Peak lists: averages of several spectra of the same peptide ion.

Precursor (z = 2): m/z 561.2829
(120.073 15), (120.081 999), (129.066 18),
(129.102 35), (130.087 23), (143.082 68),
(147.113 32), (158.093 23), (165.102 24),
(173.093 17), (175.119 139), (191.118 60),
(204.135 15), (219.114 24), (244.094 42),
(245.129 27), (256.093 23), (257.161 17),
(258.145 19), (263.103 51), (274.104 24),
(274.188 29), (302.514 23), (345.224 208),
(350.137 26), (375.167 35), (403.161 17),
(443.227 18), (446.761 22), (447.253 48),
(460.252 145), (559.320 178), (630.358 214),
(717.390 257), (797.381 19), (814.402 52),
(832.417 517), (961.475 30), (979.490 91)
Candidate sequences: {"AAFN(deam)SAVDAVR": "99%"}
Modifications: deamidation on N4 | Calculated monoisotopic mass: 1120.5513 Da | Bonds covered: 9 of 10 | Species: Escherichia coli | Order not fixed by the main ion series: none
Assigned peaks:
(120.073 15) [?], (120.081 999) [imm. F], (129.066 18) [?],
(129.102 35) [?], (130.087 23) [?], (143.082 68) [b2],
(147.113 32) [?], (158.093 23) [y1-NH3], (165.102 24) [?],
(173.093 17) [?], (175.119 139) [y1], (191.118 60) [AF-CO internal],
(204.135 15) [?], (219.114 24) [AF internal], (244.094 42) [?],
(245.129 27) [?], (256.093 23) [N(deam)SA-H2O internal], (257.161 17) [y2-NH3],
(258.145 19) [SAV internal], (263.103 51) [FN(deam) internal], (274.104 24) [N(deam)SA internal],
(274.188 29) [y2], (302.514 23) [?], (345.224 208) [y3],
(350.137 26) [FN(deam)S internal], (375.167 35) [?], (403.161 17) [?],
(443.227 18) [y4-NH3], (446.761 22) [?], (447.253 48) [?],
(460.252 145) [y4], (559.320 178) [y5], (630.358 214) [y6],
(717.390 257) [y7], (797.381 19) [?], (814.402 52) [y8-H2O],
(832.417 517) [y8], (961.475 30) [y9-H2O], (979.490 91) [y9]

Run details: Source species: Escherichia coli. The data were collected using HCD fragmentation.